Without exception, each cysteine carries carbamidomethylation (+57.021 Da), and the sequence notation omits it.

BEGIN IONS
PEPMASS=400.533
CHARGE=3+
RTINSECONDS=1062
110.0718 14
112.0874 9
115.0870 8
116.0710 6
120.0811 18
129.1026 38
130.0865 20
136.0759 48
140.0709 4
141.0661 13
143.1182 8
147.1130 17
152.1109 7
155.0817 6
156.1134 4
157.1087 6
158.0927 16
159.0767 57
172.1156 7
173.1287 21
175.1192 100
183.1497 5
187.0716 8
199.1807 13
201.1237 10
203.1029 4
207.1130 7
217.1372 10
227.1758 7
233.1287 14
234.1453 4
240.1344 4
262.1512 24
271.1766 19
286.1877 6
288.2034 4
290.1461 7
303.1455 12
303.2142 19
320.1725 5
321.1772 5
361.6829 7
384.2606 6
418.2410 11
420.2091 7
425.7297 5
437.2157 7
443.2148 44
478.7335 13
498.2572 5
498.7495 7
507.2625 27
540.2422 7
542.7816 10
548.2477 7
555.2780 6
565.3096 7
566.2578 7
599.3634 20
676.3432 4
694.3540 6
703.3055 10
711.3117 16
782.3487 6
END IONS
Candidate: DAYREFDRK
Match confidence: 0.99
Modified residues: none | Molecular formula: C52H78N16O17 | Theoretical neutral mass: 1198.5731 Da | Explained intensity: 40% | Organism: Mus musculus | Stretches of unproven order: none
Identified fragments: 112.09 = immonium R-NH3; 120.08 = immonium F; 129.10 = y1-H2O; 130.09 = y1-NH3; 136.08 = immonium Y; 147.11 = y1; 152.11 = y2^2+; 159.08 = a2; 187.07 = b2; 286.19 = y2-NH3; 303.21 = y2; 418.24 = y3; 425.73 = y6^2+; 498.26 = y7-H2O^2+; 498.75 = y7-NH3^2+; 507.26 = y7^2+; 542.78 = y8^2+; 548.25 = int REFD; 565.31 = y4; 676.34 = y5-H2O; 694.35 = y5; 782.35 = b6

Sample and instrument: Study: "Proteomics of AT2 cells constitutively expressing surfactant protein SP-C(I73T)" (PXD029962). The sample under study is from Mus musculus. Conditions of this sample: strain: C57BL/6J; material: isolated lung alveolar type 2 cells; genotype: Sftpc I73T knock-in with Emc3 deletion in AT2 cells (I73T/CreERT;Emc3 flox/flox). The protease used was trypsin. Fragmentation by HCD; spectra measured on Q Exactive HF.